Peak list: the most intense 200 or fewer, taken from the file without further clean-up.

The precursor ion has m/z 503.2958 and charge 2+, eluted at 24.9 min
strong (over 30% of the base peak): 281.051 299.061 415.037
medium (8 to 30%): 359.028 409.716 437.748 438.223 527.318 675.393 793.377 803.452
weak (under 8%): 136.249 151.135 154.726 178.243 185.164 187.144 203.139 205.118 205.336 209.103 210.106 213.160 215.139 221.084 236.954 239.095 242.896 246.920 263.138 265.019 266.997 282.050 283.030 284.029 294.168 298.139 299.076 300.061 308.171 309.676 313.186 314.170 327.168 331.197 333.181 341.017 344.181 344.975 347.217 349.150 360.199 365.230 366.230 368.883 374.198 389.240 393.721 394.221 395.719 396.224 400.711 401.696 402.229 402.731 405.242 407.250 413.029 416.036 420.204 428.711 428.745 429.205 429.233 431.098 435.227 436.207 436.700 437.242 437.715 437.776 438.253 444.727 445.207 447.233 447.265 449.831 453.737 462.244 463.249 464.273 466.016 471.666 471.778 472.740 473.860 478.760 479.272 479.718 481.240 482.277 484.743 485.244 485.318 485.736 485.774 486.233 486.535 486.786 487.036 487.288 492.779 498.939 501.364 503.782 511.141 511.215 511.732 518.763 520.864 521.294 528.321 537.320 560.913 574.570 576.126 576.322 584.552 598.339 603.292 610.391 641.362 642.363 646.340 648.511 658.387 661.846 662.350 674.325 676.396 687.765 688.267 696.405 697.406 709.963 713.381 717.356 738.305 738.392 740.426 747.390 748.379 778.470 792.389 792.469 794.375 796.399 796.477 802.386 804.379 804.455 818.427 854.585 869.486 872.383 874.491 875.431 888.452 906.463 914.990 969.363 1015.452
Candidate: KHVNPVQAL (confidence 99%)
Formula: C45H76N14O12 | Backbone bonds with an ion: 7 of 8 | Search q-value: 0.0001 | From protein: Catenin alpha-1 (CTNNA1, P35221) | Residues: 889-897 | Organism: Homo sapiens | Residues the ladder does not order: K1-H2
Identified fragments: y2 at 203.139; y3-H2O at 313.186; y3-NH3 at 314.170; y3 at 331.197; b3-H2O at 347.217; b3 at 365.230; b3 13C at 366.230; b7²⁺ at 402.229; b7²⁺ 13C at 402.731; b8-H2O²⁺ at 428.745; b8-NH3²⁺ at 429.233; b8²⁺ at 437.748; b8²⁺ 13C at 438.253; b4-NH3 at 462.244; b4-NH3 13C at 463.249; b4 at 479.272; y5 at 527.318; y5 13C at 528.321; b5 at 576.322; y6 at 641.362; y6 13C at 642.363; b6 at 675.393; b6 13C at 676.396; y7 at 740.426; b7 at 803.452; b7 13C at 804.455; b8 at 874.491
Looks chimeric with: HRLGGPEAGL (2+), giving b2 at 294.168; b3 at 407.250; b4 at 464.273; b5 at 521.294; y8 at 713.381; b7 at 747.390; b8 at 818.427; y9 at 869.486

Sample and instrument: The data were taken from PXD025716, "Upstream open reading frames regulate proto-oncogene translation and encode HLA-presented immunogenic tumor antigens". Organism(s): Homo sapiens. The sample: material: CD34-enriched hematopoietic progenitor cells from mobilized blood; clinical group: benign (no hematological malignancy); extract: HLA class I peptides (W6/32 immunoaffinity); method: nano-LC-MS/MS, Orbitrap Fusion Lumos, CID, positive. No protease digestion was performed before the peptides were measured. Spectra were acquired by CID fragmentation.